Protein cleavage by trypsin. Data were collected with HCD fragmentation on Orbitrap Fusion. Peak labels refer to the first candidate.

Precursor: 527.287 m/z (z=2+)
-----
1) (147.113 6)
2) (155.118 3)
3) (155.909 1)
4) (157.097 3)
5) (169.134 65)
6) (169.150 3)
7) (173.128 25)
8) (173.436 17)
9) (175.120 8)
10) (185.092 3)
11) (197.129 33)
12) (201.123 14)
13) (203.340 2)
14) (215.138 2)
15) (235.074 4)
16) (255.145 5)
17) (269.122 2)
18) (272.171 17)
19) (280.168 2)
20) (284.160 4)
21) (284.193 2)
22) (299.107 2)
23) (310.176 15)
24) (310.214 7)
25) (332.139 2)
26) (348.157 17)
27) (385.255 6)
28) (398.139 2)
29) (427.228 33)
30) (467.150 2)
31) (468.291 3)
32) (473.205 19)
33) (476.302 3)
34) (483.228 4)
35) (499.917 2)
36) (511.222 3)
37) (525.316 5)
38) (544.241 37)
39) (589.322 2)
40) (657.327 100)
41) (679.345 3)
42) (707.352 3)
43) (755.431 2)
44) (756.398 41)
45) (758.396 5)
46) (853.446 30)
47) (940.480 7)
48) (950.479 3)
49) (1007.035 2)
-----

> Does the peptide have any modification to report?
Yes. To be listed: dioxidation on M7.

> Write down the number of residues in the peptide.
Residues: 9.

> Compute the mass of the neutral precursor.
1052.559 Da [(m/z − 1.00728) × 2].

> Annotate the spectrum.
147.113 y1 +K, 310.176 y2 +Y, 473.205 y3 +M[+31.9898], 544.241 y4 +A, 657.327 y5 +L, 756.398 y6 +V, 853.446 y7 +P, 427.228 y7++, 940.480 y8 +S, 201.123 b2 +LS, 280.168 b3-H2O, 173.128 a2, 157.097 internal SP-CO, 169.134 internal PV-CO, 185.092 internal SP, 197.129 internal PV, 235.074 internal AM[+31.9898], 284.160 internal SPV, 310.214 internal PVL, 348.157 internal LAM[+31.9898], 398.139 internal AM[+31.9898]Y, 511.222 internal LAM[+31.9898]Y

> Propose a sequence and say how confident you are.
LSPVLAM[+31.9898]YK (90%)

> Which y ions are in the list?
y1, y2, y3, y4, y5, y6, y7 and y8.